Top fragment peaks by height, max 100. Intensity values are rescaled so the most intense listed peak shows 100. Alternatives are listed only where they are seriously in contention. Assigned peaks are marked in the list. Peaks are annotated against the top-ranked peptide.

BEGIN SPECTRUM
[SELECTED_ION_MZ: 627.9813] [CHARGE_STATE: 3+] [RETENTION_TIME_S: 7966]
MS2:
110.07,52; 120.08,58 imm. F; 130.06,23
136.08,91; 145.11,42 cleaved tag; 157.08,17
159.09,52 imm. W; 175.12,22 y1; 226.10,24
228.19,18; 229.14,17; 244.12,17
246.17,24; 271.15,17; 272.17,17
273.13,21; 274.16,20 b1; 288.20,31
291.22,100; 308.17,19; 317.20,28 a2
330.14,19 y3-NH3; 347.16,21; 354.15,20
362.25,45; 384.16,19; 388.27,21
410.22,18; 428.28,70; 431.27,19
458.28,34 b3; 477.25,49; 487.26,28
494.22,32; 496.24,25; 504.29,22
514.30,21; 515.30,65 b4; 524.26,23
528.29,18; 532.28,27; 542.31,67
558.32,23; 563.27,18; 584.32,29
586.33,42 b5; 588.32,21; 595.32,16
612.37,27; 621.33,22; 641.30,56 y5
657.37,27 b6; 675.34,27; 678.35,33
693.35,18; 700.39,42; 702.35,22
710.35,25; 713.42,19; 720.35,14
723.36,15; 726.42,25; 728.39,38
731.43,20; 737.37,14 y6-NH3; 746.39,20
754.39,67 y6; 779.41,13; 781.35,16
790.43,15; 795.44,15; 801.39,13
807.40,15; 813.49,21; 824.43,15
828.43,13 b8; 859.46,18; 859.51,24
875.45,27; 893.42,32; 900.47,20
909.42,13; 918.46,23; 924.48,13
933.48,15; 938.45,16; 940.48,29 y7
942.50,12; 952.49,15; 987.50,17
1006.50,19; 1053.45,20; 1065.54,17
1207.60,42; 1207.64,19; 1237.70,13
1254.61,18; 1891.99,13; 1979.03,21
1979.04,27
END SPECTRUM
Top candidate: [iTRAQ4plex]-EALGAAGNNWLFFGDR 99%
Modified residues: an iTRAQ 4-plex tag on the N-terminus
Chemical formula: C83[13C]3H124N23[15N]O24
Precursor mass error: -3.7 ppm

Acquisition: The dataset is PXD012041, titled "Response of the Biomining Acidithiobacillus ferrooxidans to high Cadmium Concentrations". The sample analysed here came from Acidithiobacillus ferrooxidans ATCC 53993. Sample conditions: strain: ATCC 53993; material: cells; itraq mix: control (114), adapted to 100 mM CdSO4 (115), 60 min shock in 75 mM CdSO4 (116). The peptides result from digestion with trypsin. For these measurements the instrument was TripleTOF 5600.